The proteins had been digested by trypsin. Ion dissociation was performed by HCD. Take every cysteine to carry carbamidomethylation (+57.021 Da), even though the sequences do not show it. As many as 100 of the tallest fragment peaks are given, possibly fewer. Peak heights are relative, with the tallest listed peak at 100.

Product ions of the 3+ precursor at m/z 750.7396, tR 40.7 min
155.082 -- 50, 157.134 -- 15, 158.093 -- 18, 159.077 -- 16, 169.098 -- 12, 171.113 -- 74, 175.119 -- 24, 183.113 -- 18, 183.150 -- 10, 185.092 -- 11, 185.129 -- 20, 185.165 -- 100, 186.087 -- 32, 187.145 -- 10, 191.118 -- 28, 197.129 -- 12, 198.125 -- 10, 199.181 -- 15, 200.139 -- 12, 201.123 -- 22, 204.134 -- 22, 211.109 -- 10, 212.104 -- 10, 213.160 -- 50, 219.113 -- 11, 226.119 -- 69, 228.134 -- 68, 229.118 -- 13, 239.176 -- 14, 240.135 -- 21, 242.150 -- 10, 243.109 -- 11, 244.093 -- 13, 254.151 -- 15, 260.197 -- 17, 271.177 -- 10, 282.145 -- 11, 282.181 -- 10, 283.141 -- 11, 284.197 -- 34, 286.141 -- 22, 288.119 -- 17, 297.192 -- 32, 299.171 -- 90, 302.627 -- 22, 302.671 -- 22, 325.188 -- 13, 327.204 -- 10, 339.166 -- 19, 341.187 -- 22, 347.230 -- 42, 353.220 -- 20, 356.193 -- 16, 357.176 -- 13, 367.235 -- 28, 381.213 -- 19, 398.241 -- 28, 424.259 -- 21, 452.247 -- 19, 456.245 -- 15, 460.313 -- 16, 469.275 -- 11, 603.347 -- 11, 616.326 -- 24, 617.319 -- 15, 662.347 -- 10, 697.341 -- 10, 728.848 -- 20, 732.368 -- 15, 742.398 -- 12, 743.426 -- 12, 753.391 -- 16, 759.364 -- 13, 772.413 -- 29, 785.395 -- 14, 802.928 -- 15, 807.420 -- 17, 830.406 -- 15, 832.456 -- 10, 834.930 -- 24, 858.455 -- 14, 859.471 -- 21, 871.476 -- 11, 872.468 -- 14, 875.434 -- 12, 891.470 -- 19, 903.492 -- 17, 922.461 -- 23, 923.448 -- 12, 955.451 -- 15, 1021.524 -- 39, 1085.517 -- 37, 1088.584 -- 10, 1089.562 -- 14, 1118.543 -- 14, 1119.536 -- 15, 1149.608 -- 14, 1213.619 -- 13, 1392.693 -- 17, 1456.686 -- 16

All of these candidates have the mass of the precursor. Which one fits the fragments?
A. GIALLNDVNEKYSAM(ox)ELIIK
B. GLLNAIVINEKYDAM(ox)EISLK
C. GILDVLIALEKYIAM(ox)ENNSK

GLLNAIVINEKYDAM(ox)EISLK, labeled B. Matched b and y ions: 5 for A, 16 for B and 2 for C.

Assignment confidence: 0.99
Fragment matches: 260.20 y2, 347.23 y3, 460.31 y4, 807.42 y7, 922.46 y8, 1085.52 y9, 1213.62 y10, 1456.69 y12, 728.85 y12(2+), 785.40 y13(2+), 834.93 y14(2+), 891.47 y15(2+), 171.11 b2, 284.20 b3, 398.24 b4, 469.28 b5, 743.43 y7-CH4SO, 858.46 y8-CH4SO, 1021.52 y9-CH4SO, 1149.61 y10-CH4SO, 1392.69 y12-CH4SO, 753.39 y13-CH4SO(2+), 802.93 y14-CH4SO(2+), 859.47 y15-CH4SO(2+), 1088.58 y19-NH3(2+), 381.21 b4-NH3, 452.25 b5-NH3, 299.17 LNA internal, 327.20 VIN internal, 339.17 INE-H2O internal, 357.18 INE internal, 456.25 VINE internal
Further peaks fit a co-eluting peptide: GPAVGIDLGTTFSCVGVFQHGK/3 at m/z 749.71, with 155.08 b2, 204.13 y2, 226.12 b3, 325.19 b4, 772.41 y7, 871.48 y8, 1118.54 y10